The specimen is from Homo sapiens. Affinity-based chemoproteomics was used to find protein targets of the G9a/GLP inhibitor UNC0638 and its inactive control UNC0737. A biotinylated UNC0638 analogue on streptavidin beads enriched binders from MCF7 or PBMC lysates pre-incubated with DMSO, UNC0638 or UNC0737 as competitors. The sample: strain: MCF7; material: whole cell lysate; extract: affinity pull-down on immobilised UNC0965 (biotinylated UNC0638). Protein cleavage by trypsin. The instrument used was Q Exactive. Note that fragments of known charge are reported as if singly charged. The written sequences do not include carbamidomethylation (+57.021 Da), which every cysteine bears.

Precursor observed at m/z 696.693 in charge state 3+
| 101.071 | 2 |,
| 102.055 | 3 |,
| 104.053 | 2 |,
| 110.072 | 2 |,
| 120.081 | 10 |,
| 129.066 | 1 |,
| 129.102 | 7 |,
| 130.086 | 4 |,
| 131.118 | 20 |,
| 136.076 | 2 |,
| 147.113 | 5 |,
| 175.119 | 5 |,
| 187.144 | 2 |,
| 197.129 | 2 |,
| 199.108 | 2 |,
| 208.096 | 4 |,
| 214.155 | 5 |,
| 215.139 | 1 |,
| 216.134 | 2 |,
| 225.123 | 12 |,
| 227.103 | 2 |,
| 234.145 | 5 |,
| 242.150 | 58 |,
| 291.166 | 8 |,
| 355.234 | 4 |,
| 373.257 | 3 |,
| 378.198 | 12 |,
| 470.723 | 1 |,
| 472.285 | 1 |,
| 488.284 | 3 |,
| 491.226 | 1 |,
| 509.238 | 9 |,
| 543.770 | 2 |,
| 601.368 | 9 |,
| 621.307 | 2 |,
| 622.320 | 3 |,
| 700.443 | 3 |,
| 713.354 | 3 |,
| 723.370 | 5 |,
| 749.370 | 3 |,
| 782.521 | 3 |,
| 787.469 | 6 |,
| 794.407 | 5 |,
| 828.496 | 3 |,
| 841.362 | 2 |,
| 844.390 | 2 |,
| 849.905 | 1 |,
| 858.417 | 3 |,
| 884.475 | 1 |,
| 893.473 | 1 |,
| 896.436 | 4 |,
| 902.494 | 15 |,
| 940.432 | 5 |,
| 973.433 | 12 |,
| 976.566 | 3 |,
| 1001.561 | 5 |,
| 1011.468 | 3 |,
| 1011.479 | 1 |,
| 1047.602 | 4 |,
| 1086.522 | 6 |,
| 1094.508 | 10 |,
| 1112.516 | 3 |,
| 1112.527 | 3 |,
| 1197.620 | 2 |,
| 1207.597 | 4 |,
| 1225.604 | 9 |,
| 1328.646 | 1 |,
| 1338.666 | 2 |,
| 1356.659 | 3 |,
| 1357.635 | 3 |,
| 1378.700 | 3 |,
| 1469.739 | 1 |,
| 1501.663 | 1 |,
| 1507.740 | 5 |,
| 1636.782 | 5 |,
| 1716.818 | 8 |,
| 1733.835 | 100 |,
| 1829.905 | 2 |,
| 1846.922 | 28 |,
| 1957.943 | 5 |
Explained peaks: y1 +K (147.113) | y2 +S (234.145) | y3 +G (291.166) | y4 +S (378.198) | y5 +M (509.238) | y6 +I (622.320) | y7 +T (723.370) | y8 +A (794.407) | y9 +V (893.473) | y13 (1378.700) | y14 +E (1507.740) | y15 +E (1636.782) | y16 +P (1733.835) | y17 +I (1846.922) | b2 +LQ (242.150) | b3 +I (355.234) | y1-H2O (129.102) | y1-NH3 (130.086) | y2-H2O (216.134) | y5-H2O (491.226) | y16-NH3 (1716.818) | y16-H2O^2+ (858.417) | y17-NH3 (1829.905) | y18-NH3 (1957.943) | b2-NH3 (225.123) | a2 (214.155) | internal TI-CO (187.144) | internal TI-H2O (197.129) | internal PE-CO (199.108) | internal TI (215.139) | internal PE (227.103) | imm(Q) (101.071) | imm(E) (102.055) | imm(M) (104.053)
Sequences that fit:
1. LQIPEEEREAVATIMSGSK - almost certain, 99%
Modifications: none
Chemical formula: C88H150N24O32S
Monoisotopic mass: 2087.0569 Da
Matched intensity: 63%
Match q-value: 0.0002
Protein: Protein regulator of cytokinesis 1 (PRC1, O43663)
Taxon: Homo sapiens
Neutral mass: 2087.057 Da
Order not shown by the fragments: L1-Q2, E7-A10